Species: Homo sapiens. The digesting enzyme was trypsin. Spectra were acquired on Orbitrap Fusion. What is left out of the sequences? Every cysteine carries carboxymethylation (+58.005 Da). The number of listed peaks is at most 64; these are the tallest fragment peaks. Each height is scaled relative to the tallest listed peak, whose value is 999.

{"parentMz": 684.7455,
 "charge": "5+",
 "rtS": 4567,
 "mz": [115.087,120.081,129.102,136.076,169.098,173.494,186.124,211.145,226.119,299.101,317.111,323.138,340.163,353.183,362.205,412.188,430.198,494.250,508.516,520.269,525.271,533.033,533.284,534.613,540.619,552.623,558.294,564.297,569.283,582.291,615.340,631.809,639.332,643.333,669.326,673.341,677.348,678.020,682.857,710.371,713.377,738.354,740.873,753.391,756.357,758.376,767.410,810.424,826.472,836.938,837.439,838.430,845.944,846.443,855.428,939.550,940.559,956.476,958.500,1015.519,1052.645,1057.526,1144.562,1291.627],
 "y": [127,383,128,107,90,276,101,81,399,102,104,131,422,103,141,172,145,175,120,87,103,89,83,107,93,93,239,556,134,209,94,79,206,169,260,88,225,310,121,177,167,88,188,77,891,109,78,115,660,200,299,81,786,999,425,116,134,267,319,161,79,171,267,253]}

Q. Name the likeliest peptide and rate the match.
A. {"LPHSAHPSGKPPSAPASAPQNVFSTTVSSGYNTK": 0.99}

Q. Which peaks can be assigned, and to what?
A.
ion	m/z
immonium F	120.08
y1-H2O	129.10
immonium Y	136.08
int(AP)	169.10
int(GK)	186.12
b2	211.15
int(PQ)	226.12
int(PQN)	340.16
int(PPSA)	353.18
y3	362.21
y4	525.27
b17³⁺	540.62
b18³⁺	564.30
y5	582.29
a6	615.34
b20³⁺	639.33
b6	643.33
y6	669.33
b21³⁺	677.35
b14²⁺	682.86
b22³⁺	710.37
y7-H2O	738.35
y7	756.36
b17²⁺	810.42
b18-H2O²⁺	836.94
b18-NH3²⁺	837.44
b18²⁺	845.94
b18²⁺ iso1	846.44
y8	855.43
y9	956.48
b20²⁺	958.50
b21²⁺	1015.52
y10	1057.53
y11	1144.56
y12	1291.63